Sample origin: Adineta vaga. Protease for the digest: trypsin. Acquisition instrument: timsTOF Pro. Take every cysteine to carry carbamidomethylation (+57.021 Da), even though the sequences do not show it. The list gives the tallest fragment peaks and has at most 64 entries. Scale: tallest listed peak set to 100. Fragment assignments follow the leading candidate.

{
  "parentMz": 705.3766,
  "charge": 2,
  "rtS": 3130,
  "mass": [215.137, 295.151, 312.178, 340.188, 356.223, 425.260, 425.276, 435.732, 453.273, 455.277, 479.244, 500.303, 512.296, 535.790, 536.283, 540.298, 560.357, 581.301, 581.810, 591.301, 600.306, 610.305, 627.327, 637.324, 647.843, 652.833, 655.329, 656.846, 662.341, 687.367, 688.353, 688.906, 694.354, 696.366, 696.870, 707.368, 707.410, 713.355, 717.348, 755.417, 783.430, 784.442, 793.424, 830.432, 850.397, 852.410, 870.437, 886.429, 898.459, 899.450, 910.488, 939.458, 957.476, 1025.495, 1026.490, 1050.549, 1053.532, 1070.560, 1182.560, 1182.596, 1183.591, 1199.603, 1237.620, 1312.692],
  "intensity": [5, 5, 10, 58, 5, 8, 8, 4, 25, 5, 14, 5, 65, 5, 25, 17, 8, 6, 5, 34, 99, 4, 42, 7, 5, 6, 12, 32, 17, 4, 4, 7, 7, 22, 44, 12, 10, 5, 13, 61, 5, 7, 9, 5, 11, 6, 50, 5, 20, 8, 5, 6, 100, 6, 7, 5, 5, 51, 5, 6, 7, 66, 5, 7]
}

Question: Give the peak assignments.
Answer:
y2 +HR	312.178
y3 +L	425.260
y4 +S	512.296
y5 +D	627.327
y6 +K	755.417
y7 +D	870.437
y7++	435.732
y8 +S	957.476
y8++	479.244
y9 +L	1070.560
y9++	535.790
y10 +E	1199.603
y10++	600.306
y11 +I	1312.692
y11++	656.846
b3 +PIE	340.188
b4 +L	453.273
b5 +S	540.298
b6 +D	655.329
b7 +K	783.430
b8 +D	898.459
y2-NH3	295.151
y5-NH3	610.305
y8-H2O	939.458
y9-NH3	1053.532
y10-NH3	1182.560
y10-H2O++	591.301
y11-H2O++	647.843
b6-H2O	637.324
a4	425.276
parent-H2O++	696.366
parent-NH3++	696.870

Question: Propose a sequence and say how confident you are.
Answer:
- PIELSDKDSLHR, probability 99%

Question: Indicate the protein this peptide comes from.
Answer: T-complex protein 1 subunit delta (OKA104_LOCUS10612, A0A818SQX9, Adineta steineri), residues 161 to 172 (shared; other genes: 2).

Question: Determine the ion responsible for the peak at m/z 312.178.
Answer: m/z 312.178 = y2; the last 2 residues (HR), charge 1+.

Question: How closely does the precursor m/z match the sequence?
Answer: The error is +5.4 ppm, given a calculated m/z of 705.3728.